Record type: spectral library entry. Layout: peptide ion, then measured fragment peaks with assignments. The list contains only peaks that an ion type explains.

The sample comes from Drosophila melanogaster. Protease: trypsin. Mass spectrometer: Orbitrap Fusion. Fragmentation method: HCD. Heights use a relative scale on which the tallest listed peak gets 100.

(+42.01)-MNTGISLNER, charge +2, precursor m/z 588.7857
1003.515;8 y9
986.489;6 y9-17
889.473;19 y8
788.425;71 y7
731.403;30 y6
618.319;100 y5
531.287;17 y4
428.159;17 b4-18
418.204;15 y3
401.177;14 y3-17
371.137;20 b3-18
304.161;6 y2
288.101;12 b2
287.134;5 y2-17
216.097;17 internal NT
198.087;17 internal NT-18
188.103;11 internal NT-28
175.119;27 y1
174.058;24 b1
146.063;22 a1
Confidence in the match: near certain

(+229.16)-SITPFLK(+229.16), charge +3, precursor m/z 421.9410
775.456;7 b5
747.461;11 a5
733.482;8 y4
636.429;31 y3
610.377;2 b4-18
531.334;100 b3
513.324;62 b3-18
503.339;15 a3
489.360;88 y2
430.286;70 b2
412.276;5 b2-18
402.291;30 a2
376.276;98 y1
359.249;3 y1-17
317.202;55 b1
289.207;11 a1
245.129;5 internal PF
230.170;36 intact tag
217.134;17 internal PF-28
120.081;4 immonium F
Confidence in the match: near certain

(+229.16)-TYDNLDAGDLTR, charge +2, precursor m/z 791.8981
1253.581;10 y11 isotope
1252.577;9 y11
1194.544;30 b9
974.488;31 y9
951.460;44 b6
836.433;11 b5
747.362;9 y7
723.350;35 b4
632.335;100 y6
609.307;55 b3
494.280;12 b2
389.250;77 y3
331.217;30 b1
303.222;15 a1
276.166;11 y2
259.139;16 y2-17
244.092;8 internal DAG
230.170;82 intact tag
175.119;50 y1
158.092;12 y1-17
Confidence in the match: near certain